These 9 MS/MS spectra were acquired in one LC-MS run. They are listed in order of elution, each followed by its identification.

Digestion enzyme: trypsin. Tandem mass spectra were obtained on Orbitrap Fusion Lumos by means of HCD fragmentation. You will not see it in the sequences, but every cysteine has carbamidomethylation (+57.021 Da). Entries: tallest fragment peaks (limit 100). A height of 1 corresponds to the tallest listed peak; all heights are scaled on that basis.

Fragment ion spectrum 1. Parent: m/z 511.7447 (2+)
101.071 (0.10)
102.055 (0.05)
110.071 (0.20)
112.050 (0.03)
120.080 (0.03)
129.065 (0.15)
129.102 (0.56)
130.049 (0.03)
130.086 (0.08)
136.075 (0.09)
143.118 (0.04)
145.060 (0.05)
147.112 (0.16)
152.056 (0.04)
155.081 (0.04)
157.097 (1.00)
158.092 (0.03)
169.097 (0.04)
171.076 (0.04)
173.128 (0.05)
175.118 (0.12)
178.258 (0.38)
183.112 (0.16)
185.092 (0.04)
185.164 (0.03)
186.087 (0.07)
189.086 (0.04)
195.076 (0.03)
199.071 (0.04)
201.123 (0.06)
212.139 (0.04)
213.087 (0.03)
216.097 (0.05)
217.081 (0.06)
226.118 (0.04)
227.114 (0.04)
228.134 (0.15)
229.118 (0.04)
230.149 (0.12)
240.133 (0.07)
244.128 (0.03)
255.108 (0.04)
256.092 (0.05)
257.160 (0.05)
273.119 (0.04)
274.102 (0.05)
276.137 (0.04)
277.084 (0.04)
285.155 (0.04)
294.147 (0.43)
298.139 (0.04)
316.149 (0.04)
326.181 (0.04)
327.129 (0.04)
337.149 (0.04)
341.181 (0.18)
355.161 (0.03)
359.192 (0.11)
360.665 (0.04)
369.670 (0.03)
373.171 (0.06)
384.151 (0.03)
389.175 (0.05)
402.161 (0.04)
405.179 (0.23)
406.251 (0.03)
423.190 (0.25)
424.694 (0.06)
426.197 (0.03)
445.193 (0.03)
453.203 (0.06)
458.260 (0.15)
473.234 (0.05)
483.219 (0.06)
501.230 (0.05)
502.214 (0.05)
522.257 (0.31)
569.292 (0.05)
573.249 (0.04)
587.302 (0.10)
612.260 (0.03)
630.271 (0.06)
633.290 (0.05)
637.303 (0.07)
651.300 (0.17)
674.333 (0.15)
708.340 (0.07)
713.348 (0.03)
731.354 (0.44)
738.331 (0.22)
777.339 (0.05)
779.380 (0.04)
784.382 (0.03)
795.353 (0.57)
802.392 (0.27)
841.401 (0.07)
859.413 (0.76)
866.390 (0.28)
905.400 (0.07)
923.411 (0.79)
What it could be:
#1 VGAGSEVEM[Oxidation]K, 99%
Formula: C41H71N11O17S
Calculated mass: 1021.4750 Da
Precursor error: -0.2 ppm
Cleavages seen: 9 of 9
Order taken from the database: none
Explained peaks: b2+ 157.097, y9+ 923.411, y9-CH4SO+ 859.413, y7+ 795.353, a2+ 129.102, y7-CH4SO+ 731.354, y2+ 294.147, y4+ 522.257, y8+ 866.390, y8-CH4SO+ 802.392, y3+ 423.190, y3-H2O+ 405.179, y6+ 738.331, y5+ 651.300, y1+ 147.112, internal-GA 129.065, b3+ 228.134, y4-CH4SO+ 458.260, y6-CH4SO+ 674.333, y2-CH4SO+ 230.149, y3-CH4SO+ 359.192, internal-GA-CO 101.071, y5-CH4SO+ 587.302, y1-NH3+ 130.086, y9-H2O+ 905.400, internal-GAG 186.087, internal-EV-CO 201.123, y8-H2O++ 424.694, internal-SE 217.081, b6-H2O+ 483.219, internal-GSEV 373.171, y9-H2O++ 453.203, y7-H2O++ 389.175, a6+ 473.234, internal-GSE 274.102, y7-H2O+ 777.339, a4+ 257.160, imm E 102.055, internal-GSE-H2O 256.092, internal-GS 145.060, internal-AGS 216.097, y5-H2O+ 633.290, b6+ 501.230, internal-SE-H2O 199.071, internal-EV 229.118, internal-GAGS 273.119, internal-SEV-H2O 298.139, y6-H2O++ 360.665, y2-H2O+ 276.137, b4+ 285.155, internal-SE-CO 189.086, internal-SEV 316.149, internal-EM[Oxidation] 277.084, y6++ 369.670, internal-SEVE 445.193

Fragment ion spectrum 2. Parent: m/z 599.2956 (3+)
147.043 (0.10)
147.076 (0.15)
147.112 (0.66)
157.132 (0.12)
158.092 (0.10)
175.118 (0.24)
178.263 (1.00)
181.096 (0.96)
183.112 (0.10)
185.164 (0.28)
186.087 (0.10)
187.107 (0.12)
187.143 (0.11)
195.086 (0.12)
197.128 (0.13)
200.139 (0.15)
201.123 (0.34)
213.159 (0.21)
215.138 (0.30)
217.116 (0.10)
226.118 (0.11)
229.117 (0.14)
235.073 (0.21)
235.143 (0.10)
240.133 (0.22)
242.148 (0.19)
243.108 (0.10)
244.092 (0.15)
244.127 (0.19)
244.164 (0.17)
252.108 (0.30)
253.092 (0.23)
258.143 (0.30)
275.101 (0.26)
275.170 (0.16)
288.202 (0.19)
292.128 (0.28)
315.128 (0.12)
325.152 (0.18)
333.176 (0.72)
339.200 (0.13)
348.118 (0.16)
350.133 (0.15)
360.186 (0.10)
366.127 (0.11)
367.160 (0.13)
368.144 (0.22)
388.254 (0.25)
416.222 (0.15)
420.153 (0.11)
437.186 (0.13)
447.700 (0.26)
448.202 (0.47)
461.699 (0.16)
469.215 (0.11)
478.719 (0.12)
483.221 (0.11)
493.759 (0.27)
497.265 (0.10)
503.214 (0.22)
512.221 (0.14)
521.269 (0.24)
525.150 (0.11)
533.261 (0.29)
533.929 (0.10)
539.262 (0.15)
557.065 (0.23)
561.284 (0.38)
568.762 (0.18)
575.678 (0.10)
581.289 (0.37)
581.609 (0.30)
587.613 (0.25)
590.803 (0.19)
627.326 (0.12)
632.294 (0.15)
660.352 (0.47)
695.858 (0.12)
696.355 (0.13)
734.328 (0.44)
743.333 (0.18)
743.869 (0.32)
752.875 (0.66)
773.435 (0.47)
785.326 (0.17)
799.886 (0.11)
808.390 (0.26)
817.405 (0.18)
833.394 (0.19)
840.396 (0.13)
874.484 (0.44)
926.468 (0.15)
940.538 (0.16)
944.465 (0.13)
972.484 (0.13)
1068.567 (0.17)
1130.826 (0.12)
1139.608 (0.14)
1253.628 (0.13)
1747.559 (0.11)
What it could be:
#1 YQGGHNAGHTLVIDGEK, 99%
Formula: C77H118N24O26
Calculated mass: 1794.8649 Da
Precursor error: +0.0 ppm
Cleavages seen: 13 of 16
Order taken from the database: Y1-Q2, G15-E16
Explained peaks: y3+ 333.176, y1+ 147.112, y15++ 752.875, y4+ 448.202, y7+ 773.435, y6+ 660.352, y8+ 874.484, y5+ 561.284, y15-H2O++ 743.869, y2-H2O+ 258.143, internal-GGH 252.108, b2+ 292.128, b2-NH3+ 275.101, y16-NH3++ 808.390, b10-H2O++ 503.214, b11++ 568.762, y10+ 1068.567, b8+ 785.326, b9++ 461.699, y11+ 1139.608, b10++ 512.221, y12+ 1253.628, y13++ isotope 696.355, y13++ 695.858, y12++ 627.326, internal-QGG 243.108, y9-H2O++ 497.265

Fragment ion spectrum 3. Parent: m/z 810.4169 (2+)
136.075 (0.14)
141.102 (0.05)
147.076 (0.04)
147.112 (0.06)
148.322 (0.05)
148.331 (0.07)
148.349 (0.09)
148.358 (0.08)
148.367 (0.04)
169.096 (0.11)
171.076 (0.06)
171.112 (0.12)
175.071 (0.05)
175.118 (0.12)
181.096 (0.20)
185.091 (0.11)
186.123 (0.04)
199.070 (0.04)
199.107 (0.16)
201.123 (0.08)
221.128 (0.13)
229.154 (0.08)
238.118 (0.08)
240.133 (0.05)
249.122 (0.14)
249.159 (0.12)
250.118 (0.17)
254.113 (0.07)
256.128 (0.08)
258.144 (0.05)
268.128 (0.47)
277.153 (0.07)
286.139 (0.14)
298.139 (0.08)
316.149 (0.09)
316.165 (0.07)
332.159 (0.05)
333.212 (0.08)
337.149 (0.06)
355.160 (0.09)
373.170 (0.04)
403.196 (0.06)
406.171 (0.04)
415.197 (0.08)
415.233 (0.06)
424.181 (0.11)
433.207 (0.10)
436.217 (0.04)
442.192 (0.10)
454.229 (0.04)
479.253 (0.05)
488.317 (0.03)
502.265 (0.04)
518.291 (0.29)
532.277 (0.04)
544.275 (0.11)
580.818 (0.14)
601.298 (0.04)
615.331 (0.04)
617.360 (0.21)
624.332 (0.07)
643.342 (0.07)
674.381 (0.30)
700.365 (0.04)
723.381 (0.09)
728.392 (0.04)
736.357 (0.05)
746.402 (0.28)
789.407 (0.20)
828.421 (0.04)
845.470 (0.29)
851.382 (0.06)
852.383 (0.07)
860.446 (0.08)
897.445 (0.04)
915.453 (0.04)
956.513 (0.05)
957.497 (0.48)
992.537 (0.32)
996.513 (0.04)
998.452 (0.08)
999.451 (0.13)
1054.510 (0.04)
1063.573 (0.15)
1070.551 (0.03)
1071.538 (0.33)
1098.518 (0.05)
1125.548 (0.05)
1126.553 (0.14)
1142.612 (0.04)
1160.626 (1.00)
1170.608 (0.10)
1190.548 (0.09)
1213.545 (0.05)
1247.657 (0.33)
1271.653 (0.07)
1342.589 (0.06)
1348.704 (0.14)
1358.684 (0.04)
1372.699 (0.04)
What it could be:
#1 SSPTSPAFVEVGQSVK, 99%
Formula: C71H114N18O25
Calculated mass: 1618.8203 Da
Precursor error: -0.6 ppm
Cleavages seen: 12 of 15
Order taken from the database: G12-Q13, S14-V15
Explained peaks: y11+ 1160.626, internal-SPT-H2O 268.128, y12+ 1247.657, y9+ 992.537, y5+ 518.291, y8+ 845.470, y7+ 746.402, y6+ 617.360, y10+ 1063.573, y11++ 580.818, internal-SPT 286.139, y13+ 1348.704, internal-PAFVE 544.275, b5-H2O+ 442.192, y14++ 723.381, b4-H2O+ 355.160, internal-SPA-H2O 238.118, internal-SPA 256.128, y2-NH3+ 229.154, y3+ 333.212, internal-PAF 316.165, internal-PAFVEV 643.342, b3-H2O+ 254.113, y12++ 624.332, y1+ 147.112, internal-PAFV 415.233, internal-SPAF 403.196, b2+ 175.071, y12-H2O++ 615.331, b4+ 373.170, internal-PTSPAF 601.298, y7-H2O+ 728.392, a2+ 147.076, y11-H2O+ 1142.612, internal-PTSPA 454.229

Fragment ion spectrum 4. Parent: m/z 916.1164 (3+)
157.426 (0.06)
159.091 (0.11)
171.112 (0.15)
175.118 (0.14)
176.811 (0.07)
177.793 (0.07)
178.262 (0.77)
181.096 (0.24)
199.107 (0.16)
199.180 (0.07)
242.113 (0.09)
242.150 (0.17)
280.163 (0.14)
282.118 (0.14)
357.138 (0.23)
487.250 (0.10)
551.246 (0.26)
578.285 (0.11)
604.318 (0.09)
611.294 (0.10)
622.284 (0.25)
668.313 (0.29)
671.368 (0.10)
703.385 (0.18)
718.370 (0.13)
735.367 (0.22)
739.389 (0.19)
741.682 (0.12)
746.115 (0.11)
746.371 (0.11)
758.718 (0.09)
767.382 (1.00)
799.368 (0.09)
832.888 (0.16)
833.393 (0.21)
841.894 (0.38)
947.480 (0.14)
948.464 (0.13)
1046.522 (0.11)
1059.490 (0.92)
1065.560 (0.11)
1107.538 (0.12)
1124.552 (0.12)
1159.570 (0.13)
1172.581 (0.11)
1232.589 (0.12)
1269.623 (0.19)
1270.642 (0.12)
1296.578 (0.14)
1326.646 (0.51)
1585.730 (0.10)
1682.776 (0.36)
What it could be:
#1 HAM[Oxidation]IAAGVPTVPGSDGPLPEDEETALR, 90%
Formula: C117H188N32O42S
Calculated mass: 2745.3280 Da
Precursor error: -0.2 ppm
Cleavages seen: 12 of 26
Order taken from the database: H1-A6, P9-V11, G13-D15, P19-E20, E22-L26
Explained peaks: b8+ 767.382, y9+ 1059.490, y12+ 1326.646, y16++ 841.894, y16+ 1682.776, b7+ 668.313, internal-PT-H2O 181.096, internal-PGSD 357.138, y7+ 833.393, y11+ 1269.623, a8+ 739.389, b8-CH4SO+ 703.385, y16-H2O++ 832.888, internal-PT 199.107, internal-PT-CO 171.112, y1+ 175.118, b10-H2O+ 947.480, y6+ 718.370, b20-H2O++ 948.464, y10+ 1172.581, b6+ 611.294, y15+ 1585.730, b7-CH4SO+ 604.318, internal-PGS 242.113

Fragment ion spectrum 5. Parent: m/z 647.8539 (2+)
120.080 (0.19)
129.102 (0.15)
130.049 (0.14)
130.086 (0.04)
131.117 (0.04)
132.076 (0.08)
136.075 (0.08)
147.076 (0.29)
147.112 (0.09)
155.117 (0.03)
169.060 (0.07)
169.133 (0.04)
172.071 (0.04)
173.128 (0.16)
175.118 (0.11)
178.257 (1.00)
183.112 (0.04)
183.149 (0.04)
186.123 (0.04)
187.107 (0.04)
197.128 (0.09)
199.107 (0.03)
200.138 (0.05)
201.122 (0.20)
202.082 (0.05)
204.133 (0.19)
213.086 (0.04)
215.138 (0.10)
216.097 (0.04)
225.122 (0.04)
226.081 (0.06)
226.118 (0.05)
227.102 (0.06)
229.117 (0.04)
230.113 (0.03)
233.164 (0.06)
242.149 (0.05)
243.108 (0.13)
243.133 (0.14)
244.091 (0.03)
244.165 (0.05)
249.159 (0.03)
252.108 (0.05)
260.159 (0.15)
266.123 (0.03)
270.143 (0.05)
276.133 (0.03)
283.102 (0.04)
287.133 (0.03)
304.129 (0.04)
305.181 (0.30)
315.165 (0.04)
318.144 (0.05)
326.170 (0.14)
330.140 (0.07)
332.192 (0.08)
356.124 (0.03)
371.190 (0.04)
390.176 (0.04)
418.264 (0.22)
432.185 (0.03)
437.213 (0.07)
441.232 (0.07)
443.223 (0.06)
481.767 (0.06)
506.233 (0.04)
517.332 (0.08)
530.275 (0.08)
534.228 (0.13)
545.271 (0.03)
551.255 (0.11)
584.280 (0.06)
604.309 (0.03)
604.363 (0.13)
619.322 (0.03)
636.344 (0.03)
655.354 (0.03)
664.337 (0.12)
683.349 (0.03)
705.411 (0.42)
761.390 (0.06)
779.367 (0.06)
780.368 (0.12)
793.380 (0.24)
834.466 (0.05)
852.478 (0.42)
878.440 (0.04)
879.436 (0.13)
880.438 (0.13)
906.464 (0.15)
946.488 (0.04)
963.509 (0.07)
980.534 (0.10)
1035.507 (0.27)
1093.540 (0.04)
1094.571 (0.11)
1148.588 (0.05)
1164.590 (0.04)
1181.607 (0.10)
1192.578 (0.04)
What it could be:
#1 LSNQFTSVLTGK, 99%
Formula: C57H95N15O19
Calculated mass: 1293.6929 Da
Precursor error: +0.3 ppm
Cleavages seen: 11 of 11
Order taken from the database: none
Explained peaks: y8+ 852.478, y7+ 705.411, y3+ 305.181, y4+ 418.264, b2+ 201.122, imm F 120.080, y2+ 204.133, a2+ 173.128, y1-H2O+ 129.102, y6+ 604.363, y10+ 1094.571, y9+ 980.534, y11+ 1181.607, y1+ 147.112, y5+ 517.332, y9-NH3+ 963.509, internal-SNQ 330.140, b4+ 443.223, y9-H2O++ 481.767, y8-H2O+ 834.466, b11+ 1148.588, b3+ 315.165, b2-H2O+ 183.112, y11-NH3+ 1164.590, y2-H2O+ 186.123, internal-NQF 390.176, y2-NH3+ 187.107, y1-NH3+ 130.086

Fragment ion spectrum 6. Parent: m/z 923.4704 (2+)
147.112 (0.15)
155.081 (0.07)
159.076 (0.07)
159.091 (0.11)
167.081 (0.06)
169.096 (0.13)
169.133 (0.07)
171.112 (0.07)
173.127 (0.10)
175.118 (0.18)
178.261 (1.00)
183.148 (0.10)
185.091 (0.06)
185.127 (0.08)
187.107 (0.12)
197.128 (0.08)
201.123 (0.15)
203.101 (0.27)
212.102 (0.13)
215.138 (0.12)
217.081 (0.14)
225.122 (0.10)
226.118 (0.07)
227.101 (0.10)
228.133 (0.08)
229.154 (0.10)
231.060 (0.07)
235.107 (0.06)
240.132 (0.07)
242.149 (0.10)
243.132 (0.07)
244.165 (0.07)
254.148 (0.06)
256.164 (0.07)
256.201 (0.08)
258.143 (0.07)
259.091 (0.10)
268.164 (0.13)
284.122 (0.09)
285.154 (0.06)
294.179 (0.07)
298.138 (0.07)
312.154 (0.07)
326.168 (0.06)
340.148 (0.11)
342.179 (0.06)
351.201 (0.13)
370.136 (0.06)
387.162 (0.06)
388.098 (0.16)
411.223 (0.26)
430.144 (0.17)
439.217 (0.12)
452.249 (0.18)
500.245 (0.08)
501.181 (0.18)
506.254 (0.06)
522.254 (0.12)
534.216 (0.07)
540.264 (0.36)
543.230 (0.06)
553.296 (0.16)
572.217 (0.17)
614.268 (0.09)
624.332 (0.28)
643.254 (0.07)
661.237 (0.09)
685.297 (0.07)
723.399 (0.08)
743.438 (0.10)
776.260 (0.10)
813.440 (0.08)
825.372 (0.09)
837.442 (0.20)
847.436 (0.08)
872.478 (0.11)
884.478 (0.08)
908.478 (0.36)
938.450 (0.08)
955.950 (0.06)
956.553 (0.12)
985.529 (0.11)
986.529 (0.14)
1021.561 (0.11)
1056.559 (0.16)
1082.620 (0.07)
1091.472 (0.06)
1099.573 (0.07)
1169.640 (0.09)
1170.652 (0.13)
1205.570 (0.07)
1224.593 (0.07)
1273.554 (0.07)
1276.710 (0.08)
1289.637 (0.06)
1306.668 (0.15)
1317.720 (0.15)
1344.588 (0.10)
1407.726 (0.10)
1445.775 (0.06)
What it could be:
#1 [Gln->pyro-Glu]-QLDVTGNNIANVATTGFK, 99%
Formula: C80H128N22O28
Calculated mass: 1844.9268 Da
Precursor error: -0.3 ppm
Cleavages seen: 14 of 17
Order taken from the database: Q1-L2, G6-N8
Explained peaks: y9+ 908.478, b5+ 540.264, y6+ 624.332, a4+ 411.223, y8+ 837.442, y4+ 452.249, y5+ 553.296, y1+ 147.112, y13+ 1306.668, y3+ 351.201, b4+ 439.217, b5-H2O+ 522.254, b3+ 340.148, y10+ 1021.561, b2+ 225.122, y14+ 1407.726, b8+ 825.372, a2+ 197.128, b9+ 938.450, y7+ 723.399, internal-VTG-H2O 240.132, internal-VTG 258.143, a3+ 312.154, b12-NH3+ 1205.570, y2+ 294.179, internal-ANV 285.154, internal-TGNN 387.162, y13-NH3+ 1289.637

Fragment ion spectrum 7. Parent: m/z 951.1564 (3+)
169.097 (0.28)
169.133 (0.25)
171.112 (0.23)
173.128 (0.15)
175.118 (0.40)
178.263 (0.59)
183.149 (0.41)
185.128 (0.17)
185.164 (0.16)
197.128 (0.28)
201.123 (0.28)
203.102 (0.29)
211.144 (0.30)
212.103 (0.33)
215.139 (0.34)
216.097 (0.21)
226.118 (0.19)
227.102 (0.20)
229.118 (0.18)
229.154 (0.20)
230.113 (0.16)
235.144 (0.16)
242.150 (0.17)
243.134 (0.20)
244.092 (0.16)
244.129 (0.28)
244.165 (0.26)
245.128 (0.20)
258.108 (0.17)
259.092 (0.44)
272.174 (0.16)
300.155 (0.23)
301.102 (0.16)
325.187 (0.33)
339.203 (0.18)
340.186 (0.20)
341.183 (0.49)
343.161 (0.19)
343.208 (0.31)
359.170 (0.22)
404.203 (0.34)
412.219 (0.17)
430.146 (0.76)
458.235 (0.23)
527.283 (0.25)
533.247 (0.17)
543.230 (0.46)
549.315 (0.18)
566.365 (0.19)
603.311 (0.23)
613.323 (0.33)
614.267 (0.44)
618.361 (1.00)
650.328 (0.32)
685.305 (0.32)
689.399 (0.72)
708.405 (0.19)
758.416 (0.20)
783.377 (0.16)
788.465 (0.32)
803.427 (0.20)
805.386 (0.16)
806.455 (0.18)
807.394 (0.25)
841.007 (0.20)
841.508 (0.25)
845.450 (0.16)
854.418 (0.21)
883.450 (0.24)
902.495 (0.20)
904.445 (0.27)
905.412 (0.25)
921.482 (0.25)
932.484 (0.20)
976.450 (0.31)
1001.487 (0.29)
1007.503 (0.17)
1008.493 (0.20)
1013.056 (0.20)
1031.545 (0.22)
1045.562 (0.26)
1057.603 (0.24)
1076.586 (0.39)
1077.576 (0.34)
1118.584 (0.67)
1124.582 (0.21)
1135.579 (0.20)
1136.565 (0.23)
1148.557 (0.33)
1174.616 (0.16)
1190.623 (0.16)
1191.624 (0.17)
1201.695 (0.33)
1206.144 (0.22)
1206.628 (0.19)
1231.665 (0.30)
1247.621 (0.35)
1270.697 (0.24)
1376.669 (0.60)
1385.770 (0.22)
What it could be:
#1 VAEALEYGM[Oxidation]VGVNTGLISNEVAPFGGIK, 90%
Formula: C127H203N31O41S
Calculated mass: 2850.4473 Da
Precursor error: +0.0 ppm
Cleavages seen: 9 of 27
Order taken from the database: V1-A2, A4-E6, Y7-L16, N19-E20, P23-K28
Explained peaks: y6+ 618.361, y7+ 689.399, y11+ 1118.584, b6+ 613.323, y8+ 788.465, y12+ 1231.665, b2+ 171.112, b3+ 300.155, y10+ 1031.545

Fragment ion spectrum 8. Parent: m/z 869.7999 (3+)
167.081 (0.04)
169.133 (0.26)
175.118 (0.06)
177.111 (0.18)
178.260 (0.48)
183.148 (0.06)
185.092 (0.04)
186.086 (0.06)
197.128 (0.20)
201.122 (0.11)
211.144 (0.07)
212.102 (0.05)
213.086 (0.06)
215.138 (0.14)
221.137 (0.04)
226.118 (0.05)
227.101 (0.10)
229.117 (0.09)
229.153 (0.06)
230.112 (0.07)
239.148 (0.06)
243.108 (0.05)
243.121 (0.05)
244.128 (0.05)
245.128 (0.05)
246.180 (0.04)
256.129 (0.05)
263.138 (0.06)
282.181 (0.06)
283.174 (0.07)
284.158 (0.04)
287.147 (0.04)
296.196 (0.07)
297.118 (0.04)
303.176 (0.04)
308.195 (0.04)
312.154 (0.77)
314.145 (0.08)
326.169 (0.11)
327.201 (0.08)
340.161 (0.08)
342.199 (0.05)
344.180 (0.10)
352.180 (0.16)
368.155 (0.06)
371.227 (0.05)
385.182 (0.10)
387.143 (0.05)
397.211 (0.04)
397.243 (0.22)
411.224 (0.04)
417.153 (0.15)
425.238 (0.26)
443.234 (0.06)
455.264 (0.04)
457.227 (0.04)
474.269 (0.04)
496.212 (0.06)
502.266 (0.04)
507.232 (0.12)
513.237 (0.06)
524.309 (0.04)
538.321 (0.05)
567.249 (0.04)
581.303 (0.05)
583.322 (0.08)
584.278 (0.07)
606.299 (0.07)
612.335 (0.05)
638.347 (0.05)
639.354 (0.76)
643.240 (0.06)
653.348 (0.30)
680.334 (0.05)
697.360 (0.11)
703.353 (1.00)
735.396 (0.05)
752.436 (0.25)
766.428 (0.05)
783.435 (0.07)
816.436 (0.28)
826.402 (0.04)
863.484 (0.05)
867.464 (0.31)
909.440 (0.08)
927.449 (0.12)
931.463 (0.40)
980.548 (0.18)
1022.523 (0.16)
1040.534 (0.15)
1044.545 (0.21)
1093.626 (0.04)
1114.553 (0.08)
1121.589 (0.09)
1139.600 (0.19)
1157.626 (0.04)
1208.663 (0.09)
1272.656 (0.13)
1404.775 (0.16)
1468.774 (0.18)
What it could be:
#1 GANAAQALETLVPVDIIDLPVGM[Oxidation]QR, 99%
Formula: C113H191N31O37S
Calculated mass: 2606.3738 Da
Precursor error: +1.6 ppm
Cleavages seen: 20 of 24
Order taken from the database: G1-N3, P13-V14, G22-M23
Explained peaks: y6+ 703.353, internal-PVD 312.154, y6-CH4SO+ 639.354, y8+ 931.463, y8-CH4SO+ 867.464, internal-PVDIID 653.348, y7+ 816.436, internal-PVDI 425.238, y7-CH4SO+ 752.436, y9+ 1044.545, b12+ 1139.600, y9-CH4SO+ 980.548, y13+ 1468.774, y6++ 352.180, b11-H2O+ 1022.523, y13-CH4SO+ 1404.775, b11+ 1040.534, y11+ 1272.656, y4+ 507.232, b10+ 927.449, b8+ 697.360, internal-DLP 326.169, internal-LET 344.180, b5+ 385.182, b12-H2O+ 1121.589, y11-CH4SO+ 1208.663, b10-H2O+ 909.440, b4+ 314.145, b7+ 584.278, internal-VPV 296.196, y5+ 606.299, y1+ 175.118, b5-NH3+ 368.155, y4-CH4SO+ 443.234, b6-NH3+ 496.212, b6+ 513.237, internal-PVDII 538.321, b3+ 243.108, b8-NH3+ 680.334, internal-DII 342.199, y2+ 303.176, b4-NH3+ 297.118, y10-CH4SO+ 1093.626, b9+ 826.402, internal-VPVD 411.224, y10+ 1157.626, b7-NH3+ 567.249, y8-H2O++ 457.227

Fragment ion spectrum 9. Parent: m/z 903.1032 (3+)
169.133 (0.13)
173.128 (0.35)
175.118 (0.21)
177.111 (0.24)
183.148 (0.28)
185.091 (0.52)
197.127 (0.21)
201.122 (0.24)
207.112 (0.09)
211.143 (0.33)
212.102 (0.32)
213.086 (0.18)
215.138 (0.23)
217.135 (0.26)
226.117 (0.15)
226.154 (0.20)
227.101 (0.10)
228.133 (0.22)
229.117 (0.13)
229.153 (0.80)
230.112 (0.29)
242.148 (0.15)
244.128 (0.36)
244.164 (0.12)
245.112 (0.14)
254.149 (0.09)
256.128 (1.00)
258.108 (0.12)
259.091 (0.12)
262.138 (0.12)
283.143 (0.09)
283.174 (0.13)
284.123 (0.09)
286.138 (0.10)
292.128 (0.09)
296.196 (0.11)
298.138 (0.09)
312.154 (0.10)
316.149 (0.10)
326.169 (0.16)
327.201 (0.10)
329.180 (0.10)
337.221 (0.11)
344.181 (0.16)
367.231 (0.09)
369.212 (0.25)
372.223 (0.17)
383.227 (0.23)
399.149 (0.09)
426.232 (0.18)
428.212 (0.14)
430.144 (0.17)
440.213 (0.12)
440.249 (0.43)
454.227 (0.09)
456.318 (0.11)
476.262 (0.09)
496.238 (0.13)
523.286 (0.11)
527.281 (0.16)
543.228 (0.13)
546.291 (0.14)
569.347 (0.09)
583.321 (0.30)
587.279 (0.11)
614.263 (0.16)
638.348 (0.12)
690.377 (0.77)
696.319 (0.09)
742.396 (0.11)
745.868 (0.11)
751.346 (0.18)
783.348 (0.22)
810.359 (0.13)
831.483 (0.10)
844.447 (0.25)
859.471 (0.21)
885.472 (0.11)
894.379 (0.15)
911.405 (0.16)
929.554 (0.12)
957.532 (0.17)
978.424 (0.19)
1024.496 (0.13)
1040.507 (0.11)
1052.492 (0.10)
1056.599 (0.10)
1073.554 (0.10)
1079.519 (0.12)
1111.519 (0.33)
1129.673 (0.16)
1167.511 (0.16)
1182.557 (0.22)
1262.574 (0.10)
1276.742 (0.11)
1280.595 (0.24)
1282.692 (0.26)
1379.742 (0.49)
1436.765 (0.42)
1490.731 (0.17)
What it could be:
#1 TVDAAFIQNLAM[Oxidation]SFASIQSAEYADK, 90%
Formula: C119H183N29O41S
Calculated mass: 2706.2847 Da
Precursor error: +1.1 ppm
Cleavages seen: 11 of 24
Order taken from the database: T1-V2, A4-L10, A11-F14, A20-E21, Y22-A23, D24-K25
Explained peaks: y2-H2O+ 244.128, a2+ 173.128, y10+ 1111.519, b2+ 201.122, y11+ 1182.557, y7+ 783.348, y8+ 911.405, y8-NH3+ 894.379, y2-NH3+ 245.112, y9+ 1024.496, y4+ 496.238, y2+ 262.138, b5-H2O+ 440.213, b6-H2O+ 587.279, b3+ 316.149, b10+ 1073.554, b3-H2O+ 298.138, y6+ 696.319